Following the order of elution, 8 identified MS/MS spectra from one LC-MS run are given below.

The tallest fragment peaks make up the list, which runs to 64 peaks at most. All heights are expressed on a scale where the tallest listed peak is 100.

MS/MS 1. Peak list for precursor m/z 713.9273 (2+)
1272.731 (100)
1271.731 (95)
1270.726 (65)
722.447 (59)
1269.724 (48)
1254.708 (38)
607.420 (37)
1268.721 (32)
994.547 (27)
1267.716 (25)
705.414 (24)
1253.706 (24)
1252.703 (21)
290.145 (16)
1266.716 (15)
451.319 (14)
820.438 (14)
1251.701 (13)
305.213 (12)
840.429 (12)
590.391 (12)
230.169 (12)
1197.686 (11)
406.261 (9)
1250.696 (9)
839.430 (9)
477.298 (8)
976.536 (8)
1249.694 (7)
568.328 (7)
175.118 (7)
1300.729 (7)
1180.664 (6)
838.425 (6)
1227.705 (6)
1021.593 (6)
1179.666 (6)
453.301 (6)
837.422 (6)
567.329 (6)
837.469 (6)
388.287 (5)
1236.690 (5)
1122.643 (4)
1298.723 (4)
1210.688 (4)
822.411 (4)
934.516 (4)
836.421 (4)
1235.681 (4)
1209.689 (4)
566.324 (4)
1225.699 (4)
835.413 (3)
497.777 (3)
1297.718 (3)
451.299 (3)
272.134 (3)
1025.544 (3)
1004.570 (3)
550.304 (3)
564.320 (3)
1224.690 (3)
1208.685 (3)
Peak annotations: tag ion = 305.213, b1 = 406.261, y1 = 451.319, b2 = 477.298, y2 = 607.420, b4 = 705.414, y3 = 722.447, b5 = 820.438, y4 = 837.469, b6 = 976.536, y6-NH3 = 1004.570, y6 = 1021.593
Assignment: (+304.21)-TALDDRK(+304.21) (confidence 99%)
PTMs: a TMTpro tag on the N-terminus and a TMTpro tag on K7; Cleavages seen: 6 of 6; Protein: Sulfhydryl oxidase 1 (QSOX1, O00391)

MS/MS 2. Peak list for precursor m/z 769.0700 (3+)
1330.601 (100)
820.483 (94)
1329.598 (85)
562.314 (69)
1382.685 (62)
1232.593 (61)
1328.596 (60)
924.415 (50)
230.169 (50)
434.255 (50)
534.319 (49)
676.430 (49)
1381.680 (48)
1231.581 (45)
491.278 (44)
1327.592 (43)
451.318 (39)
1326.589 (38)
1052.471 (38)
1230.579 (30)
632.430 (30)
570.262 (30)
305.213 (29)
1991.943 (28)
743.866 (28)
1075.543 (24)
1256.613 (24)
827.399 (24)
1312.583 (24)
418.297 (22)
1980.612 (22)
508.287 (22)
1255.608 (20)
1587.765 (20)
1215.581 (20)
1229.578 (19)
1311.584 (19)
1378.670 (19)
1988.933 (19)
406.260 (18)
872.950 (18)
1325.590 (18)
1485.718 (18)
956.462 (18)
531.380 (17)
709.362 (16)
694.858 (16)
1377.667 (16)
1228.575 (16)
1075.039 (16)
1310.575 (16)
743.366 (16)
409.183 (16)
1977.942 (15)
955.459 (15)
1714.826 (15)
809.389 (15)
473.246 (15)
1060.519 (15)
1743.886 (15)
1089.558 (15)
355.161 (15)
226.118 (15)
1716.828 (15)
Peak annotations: int. GAP = 226.118, tag ion = 305.213, int. PGAE = 355.161, a1 = 406.260, b1 = 434.255, y1 = 451.318, b2 = 491.278, a3 = 534.319, b3 = 562.314, int. PGRDGS = 570.262, y4 = 676.430, b13^2+ = 743.366, b13^2+ iso1 = 743.866, y6 = 820.483, b9 = 1060.519, b13 = 1485.718, y16 = 1743.886
Assignment: (+304.21)-EGAPGAEGSPGRDGSPGAK(+304.21) (confidence 90%)
PTMs: a TMTpro tag on the N-terminus and a TMTpro tag on K19; Cleavages seen: 7 of 18; Protein: Collagen alpha-1(I) chain (COL1A1, P02452)

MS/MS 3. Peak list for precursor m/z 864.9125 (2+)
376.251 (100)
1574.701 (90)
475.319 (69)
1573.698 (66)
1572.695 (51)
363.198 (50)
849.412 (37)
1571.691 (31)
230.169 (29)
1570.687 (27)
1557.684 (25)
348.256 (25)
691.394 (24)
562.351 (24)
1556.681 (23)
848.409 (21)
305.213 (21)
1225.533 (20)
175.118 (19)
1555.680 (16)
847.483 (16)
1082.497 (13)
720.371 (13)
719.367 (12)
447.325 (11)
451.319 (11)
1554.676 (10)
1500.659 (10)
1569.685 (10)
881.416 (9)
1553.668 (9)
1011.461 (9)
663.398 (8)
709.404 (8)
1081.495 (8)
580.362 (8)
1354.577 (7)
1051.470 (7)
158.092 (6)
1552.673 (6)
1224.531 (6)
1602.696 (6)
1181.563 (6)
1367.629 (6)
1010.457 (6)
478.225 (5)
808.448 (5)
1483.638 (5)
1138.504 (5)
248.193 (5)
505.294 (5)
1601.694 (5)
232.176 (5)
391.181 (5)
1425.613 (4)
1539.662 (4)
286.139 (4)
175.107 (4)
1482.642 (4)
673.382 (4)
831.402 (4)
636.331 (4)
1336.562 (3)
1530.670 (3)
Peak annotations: y1-NH3 = 158.092, y1 = 175.118, int. VAD = 286.139, tag ion = 305.213, a1 = 348.256, y3 = 363.198, b1 = 376.251, y4 = 478.225, b2 = 505.294, y7 = 719.367, y8 = 848.409, b6 = 881.416, b7 = 1010.457, b8 = 1081.495, y12 = 1224.531
Assignment: (+304.21)-AESSSDEAVADTSR (confidence 99%)
PTMs: a TMTpro tag on the N-terminus; Cleavages seen: 8 of 13; Protein: Laminin subunit alpha-4 (LAMA4, Q16363)

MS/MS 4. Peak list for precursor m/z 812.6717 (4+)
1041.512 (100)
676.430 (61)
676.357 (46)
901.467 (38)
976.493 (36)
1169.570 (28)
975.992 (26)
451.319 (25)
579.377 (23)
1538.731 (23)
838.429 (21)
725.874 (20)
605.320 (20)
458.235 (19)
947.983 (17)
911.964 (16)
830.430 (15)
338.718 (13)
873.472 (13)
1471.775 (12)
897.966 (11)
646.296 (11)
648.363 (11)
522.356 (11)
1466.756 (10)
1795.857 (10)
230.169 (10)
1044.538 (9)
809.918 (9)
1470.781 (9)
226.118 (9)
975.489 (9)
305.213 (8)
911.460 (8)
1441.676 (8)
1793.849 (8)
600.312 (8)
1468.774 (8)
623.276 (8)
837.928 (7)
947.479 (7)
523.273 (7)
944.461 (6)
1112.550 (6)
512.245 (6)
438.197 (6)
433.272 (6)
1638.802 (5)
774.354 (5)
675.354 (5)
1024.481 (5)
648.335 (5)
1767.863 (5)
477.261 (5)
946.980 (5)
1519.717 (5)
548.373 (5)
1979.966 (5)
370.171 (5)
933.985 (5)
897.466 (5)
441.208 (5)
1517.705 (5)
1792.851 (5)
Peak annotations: int. APG = 226.118, tag ion = 305.213, y4^2+ = 338.718, b2 = 433.272, int. PPGAD = 438.197, y1 = 451.319, y2 = 522.356, y3 = 579.377, b11^2+ = 648.335, y4 = 676.430, b16^2+ = 837.928, b17^2+ = 911.460, b17^2+ iso1 = 911.964, b18^2+ = 946.980, b18^2+ iso1 = 947.479, b19^2+ = 975.489, b8 = 1044.538
Assignment: (+304.21)-GAPGDRGEPGPPGPAGFAGPPGADGQPGAK(+304.21) (confidence 90%)
PTMs: a TMTpro tag on the N-terminus and a TMTpro tag on K30; Cleavages seen: 11 of 29; Protein: Collagen alpha-1(I) chain (COL1A1, P02452)

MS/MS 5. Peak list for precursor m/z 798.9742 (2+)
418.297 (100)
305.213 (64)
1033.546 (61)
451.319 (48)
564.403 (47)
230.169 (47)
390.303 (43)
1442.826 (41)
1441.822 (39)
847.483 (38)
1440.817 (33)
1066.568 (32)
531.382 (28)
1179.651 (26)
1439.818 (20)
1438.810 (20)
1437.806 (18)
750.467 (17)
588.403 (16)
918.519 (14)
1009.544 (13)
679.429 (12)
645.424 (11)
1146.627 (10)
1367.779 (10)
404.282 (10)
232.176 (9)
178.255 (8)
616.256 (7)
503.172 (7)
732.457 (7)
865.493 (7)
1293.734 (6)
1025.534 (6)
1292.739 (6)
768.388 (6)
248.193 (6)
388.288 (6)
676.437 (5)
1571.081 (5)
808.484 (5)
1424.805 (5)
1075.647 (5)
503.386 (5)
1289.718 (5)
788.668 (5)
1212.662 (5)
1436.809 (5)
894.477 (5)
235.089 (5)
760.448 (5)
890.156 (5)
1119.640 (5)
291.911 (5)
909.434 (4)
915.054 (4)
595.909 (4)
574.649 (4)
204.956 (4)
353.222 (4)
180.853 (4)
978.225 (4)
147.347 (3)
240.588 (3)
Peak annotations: tag ion = 305.213, a1 = 390.303, b1 = 418.297, y1 = 451.319, a2 = 503.386, b2 = 531.382, y2 = 564.403, b3 = 588.403, b4 = 645.424, y3 = 679.429, b5 = 732.457, y4 = 750.467, b6 = 847.483, y5 = 865.493, b7 = 918.519, y7 = 1009.544, b8 = 1033.546, y8 = 1066.568, b9 = 1146.627, y9 = 1179.651
Assignment: (+304.21)-IIGGSDADIK(+304.21) (confidence 99%)
PTMs: a TMTpro tag on the N-terminus and a TMTpro tag on K10; Cleavages seen: 9 of 9; Protein: Complement C1s subcomponent (C1S, P09871)

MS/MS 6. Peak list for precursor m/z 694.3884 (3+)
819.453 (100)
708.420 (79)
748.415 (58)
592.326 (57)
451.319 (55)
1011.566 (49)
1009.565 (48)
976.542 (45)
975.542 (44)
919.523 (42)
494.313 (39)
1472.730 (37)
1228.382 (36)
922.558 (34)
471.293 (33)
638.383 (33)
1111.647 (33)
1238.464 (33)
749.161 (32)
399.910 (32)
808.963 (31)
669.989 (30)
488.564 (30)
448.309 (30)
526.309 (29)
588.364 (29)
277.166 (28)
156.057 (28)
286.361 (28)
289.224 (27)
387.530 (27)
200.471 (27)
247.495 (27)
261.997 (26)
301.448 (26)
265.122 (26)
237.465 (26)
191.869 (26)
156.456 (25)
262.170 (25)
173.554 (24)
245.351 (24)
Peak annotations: y1 = 451.319, b3 = 592.326, y4 = 708.420, b5 = 748.415, b6 = 819.453, b8 = 975.542, b8 iso1 = 976.542, y7 = 1009.565
Assignment: (+304.21)-TGEVGAVGPPGFAGEK(+304.21) (confidence 90%)
PTMs: a TMTpro tag on the N-terminus and a TMTpro tag on K16; Cleavages seen: 7 of 15; Protein: Collagen alpha-2(I) chain (COL1A2, P08123)

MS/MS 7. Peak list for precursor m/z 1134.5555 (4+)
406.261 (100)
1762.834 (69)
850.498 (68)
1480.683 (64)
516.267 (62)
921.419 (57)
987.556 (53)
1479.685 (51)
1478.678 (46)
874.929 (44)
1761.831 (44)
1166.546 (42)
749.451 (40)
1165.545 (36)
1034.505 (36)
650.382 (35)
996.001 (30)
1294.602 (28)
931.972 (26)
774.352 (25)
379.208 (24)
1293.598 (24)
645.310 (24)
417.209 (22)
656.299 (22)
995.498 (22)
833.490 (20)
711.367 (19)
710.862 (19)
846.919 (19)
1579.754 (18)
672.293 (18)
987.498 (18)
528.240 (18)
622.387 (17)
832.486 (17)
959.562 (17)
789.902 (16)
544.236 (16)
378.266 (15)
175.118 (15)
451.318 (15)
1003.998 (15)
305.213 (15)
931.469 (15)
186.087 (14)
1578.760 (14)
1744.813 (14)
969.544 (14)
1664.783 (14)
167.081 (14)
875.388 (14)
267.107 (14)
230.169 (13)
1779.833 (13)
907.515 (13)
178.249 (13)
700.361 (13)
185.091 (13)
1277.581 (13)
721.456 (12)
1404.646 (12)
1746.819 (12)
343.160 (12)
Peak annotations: int. PS-H2O = 167.081, y1 = 175.118, int. PS = 185.091, int. GQ = 186.087, int. EH = 267.107, tag ion = 305.213, a1 = 378.266, y3 = 379.208, b1 = 406.261, y4 = 516.267, int. P(+15.99)GTSGQ = 544.236, a3 = 622.387, y5 = 645.310, b3 = 650.382, a4 = 721.456, b4 = 749.451, y6 = 774.352, b5-H2O = 832.486, b5 = 850.498, b14^2+ = 874.929, y7 = 921.419, b15^2+ = 931.469, b15^2+ iso1 = 931.972, a6 = 959.562, b6-H2O = 969.544, b6 = 987.556, b16^2+ = 995.498, b16^2+ iso1 = 996.001, y8 = 1034.505, y9 = 1165.545, y9 iso1 = 1166.546, y10 = 1293.598, y10 iso1 = 1294.602, y11-NH3 = 1404.646, y12 = 1478.678, y12 iso1 = 1479.685, y12 iso2 = 1480.683, y14 = 1664.783, y15-NH3 = 1744.813, y15 = 1761.831, y15 iso1 = 1762.834
Assignment: (+304.21)-TPFVTHPGYDTGNGIQLP(+15.99)GTSGQQPSVGQQMIFEEHGFR (confidence 99%)
PTMs: a TMTpro tag on the N-terminus and oxidation on P18; Cleavages seen: 20 of 38; Protein: Fibronectin (FN1, P02751)

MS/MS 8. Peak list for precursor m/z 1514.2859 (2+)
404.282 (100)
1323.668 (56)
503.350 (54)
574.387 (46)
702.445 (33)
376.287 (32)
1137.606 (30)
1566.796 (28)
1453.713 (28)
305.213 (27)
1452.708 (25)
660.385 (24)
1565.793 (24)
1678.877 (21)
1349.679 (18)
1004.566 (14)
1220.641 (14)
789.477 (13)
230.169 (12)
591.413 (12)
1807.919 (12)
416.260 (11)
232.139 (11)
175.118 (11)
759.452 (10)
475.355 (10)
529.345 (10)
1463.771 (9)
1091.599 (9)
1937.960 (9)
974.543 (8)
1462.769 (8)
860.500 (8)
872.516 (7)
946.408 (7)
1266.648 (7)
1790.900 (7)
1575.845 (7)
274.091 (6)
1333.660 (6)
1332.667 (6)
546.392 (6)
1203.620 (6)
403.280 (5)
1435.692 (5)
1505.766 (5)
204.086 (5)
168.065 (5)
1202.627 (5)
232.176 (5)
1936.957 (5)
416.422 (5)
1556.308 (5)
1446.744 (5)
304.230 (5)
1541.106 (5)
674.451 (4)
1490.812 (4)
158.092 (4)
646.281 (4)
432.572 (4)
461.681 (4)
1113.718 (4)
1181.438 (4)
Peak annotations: y1-NH3 = 158.092, y1 = 175.118, y2 = 232.139, tag ion = 305.213, a1 = 376.287, b1 = 404.282, y4 = 416.260, a2 = 475.355, b2 = 503.350, y5 = 529.345, a3 = 546.392, b3 = 574.387, y6 = 660.385, a4 = 674.451, b4 = 702.445, y7 = 759.452, b5 = 789.477, y8 = 860.500, b6-H2O = 872.516, y9 = 974.543, b7 = 1004.566, b8 = 1091.599, y10 = 1137.606, b9-H2O = 1202.627, b9-NH3 = 1203.620, b9 = 1220.641, y11 = 1266.648, y12 = 1323.668, b10-NH3 = 1332.667, b10-NH3 iso1 = 1333.660, b10 = 1349.679, y13-NH3 = 1435.692, y13 = 1452.708, y13 iso1 = 1453.713, b11 = 1462.769, b11 iso1 = 1463.771, precursor-NH3^2+ = 1505.766, y14 = 1565.793, y14 iso1 = 1566.796, b12 = 1575.845, y15 = 1678.877, y16-NH3 = 1790.900, y16 = 1807.919, y17 = 1936.957, y17 iso1 = 1937.960
Assignment: (+304.21)-VVAQSTNSEEIIEGEYNTVMLAIGR (confidence 99%)
PTMs: a TMTpro tag on the N-terminus; Cleavages seen: 22 of 24; Protein: Thioredoxin reductase 1, cytoplasmic (TXNRD1, Q16881)

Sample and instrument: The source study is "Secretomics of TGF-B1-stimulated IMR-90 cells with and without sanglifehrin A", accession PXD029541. The sample under study is from Homo sapiens. Experimental condition: strain: IMR-90; material: lung fibroblast culture supernatant (secretome); method: TMT multiplexed, Orbitrap Fusion Lumos; extract: tryptic peptides. The proteins had been digested by trypsin.